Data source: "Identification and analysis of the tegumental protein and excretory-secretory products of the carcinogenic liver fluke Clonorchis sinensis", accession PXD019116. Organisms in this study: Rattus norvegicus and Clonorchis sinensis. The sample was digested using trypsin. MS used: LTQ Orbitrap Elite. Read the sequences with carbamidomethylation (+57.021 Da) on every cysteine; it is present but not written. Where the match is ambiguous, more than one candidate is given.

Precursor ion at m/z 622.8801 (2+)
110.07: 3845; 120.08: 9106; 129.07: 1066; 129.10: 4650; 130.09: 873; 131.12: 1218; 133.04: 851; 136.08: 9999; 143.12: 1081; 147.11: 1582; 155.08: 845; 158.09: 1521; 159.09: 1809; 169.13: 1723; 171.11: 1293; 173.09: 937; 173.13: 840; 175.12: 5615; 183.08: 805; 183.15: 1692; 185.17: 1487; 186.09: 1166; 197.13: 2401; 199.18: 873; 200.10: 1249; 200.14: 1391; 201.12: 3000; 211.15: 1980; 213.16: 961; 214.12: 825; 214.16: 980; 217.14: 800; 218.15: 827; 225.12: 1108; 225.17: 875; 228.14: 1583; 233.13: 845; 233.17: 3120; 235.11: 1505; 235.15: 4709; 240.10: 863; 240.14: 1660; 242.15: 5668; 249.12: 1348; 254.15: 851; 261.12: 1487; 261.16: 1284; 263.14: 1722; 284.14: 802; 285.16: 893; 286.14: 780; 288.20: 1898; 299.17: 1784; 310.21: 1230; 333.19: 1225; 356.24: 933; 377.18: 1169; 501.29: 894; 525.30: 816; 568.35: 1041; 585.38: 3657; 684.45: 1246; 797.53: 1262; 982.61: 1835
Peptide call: YVNALVPIVTR
Chance of being right: 99%
Mods: none
Molecular formula: C58H97N15O15
Precursor error: +13.5 ppm
Share of listed intensity explained: 32%
Backbone bonds with an ion: 6 of 10
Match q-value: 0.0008
Fragment assignments: 175.12 [y1], 585.38 [y5], 684.45 [y6], 797.53 [y7], 982.61 [y9], 263.14 [b2], 377.18 [b3], 158.09 [y1-17], 568.35 [y5-17], 235.15 [a2], 285.16 [int. VNA], 299.17 [int. NAL], 310.21 [int. LVP], 136.08 [Imm-Y]